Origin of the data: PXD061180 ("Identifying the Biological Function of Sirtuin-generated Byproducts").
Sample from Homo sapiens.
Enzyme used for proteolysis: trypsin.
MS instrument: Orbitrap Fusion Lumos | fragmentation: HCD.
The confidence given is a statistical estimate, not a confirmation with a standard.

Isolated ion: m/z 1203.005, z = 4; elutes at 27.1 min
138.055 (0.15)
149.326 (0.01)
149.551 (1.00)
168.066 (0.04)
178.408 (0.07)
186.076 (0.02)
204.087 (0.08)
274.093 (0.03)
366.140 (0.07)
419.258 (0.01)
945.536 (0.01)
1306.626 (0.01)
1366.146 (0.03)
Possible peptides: unassigned
Measured neutral mass: 4807.991 Da